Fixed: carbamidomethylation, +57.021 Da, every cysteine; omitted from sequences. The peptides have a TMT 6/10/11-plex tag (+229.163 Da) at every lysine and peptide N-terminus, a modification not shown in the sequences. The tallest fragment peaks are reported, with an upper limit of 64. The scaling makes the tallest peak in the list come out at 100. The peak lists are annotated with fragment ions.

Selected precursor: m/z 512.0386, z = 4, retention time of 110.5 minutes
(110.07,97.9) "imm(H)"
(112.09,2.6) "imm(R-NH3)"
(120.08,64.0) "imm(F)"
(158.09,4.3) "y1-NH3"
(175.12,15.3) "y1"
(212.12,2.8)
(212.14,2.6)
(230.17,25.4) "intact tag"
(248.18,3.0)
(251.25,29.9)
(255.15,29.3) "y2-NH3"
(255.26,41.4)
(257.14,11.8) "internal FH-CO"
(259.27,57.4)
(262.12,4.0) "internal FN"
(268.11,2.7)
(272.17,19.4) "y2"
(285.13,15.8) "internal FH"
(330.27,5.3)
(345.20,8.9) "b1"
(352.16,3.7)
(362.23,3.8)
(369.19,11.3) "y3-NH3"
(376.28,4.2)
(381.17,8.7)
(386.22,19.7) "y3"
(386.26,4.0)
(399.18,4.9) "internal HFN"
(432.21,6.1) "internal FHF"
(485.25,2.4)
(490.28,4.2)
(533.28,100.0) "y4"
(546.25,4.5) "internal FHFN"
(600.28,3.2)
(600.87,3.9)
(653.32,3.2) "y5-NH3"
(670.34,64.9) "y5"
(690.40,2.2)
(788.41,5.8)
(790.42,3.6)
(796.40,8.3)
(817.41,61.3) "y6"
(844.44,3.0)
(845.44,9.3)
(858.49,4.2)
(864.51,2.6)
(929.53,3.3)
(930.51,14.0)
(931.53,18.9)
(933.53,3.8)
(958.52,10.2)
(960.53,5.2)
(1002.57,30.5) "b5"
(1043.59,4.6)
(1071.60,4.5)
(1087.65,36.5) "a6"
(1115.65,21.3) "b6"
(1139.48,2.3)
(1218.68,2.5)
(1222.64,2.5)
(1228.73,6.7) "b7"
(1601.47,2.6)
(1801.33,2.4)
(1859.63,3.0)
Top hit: DQKDGIIFHFNPR (confidence 0.99)
Elemental formula: C88[13C]8H147N23[15N]2O24; Theoretical neutral mass: 2044.1260 Da; Error: -0.3 ppm; Protein: Galectin (MGAL_10B059578, A0A8B6BXH8); Protein's organism: Mytilus galloprovincialis

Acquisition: The sample material stems from Mytilus galloprovincialis. Conditions of this sample: run type: fraction series; material: gills; mixed conditions: control, solvent control (acetone) and TDCPP 10 µg/L at 7 and 28 days; extract: high pH reversed-phase peptide fraction; fraction: fraction 6. The proteins had been digested by trypsin. Mass spectrometer used: LTQ Orbitrap Elite.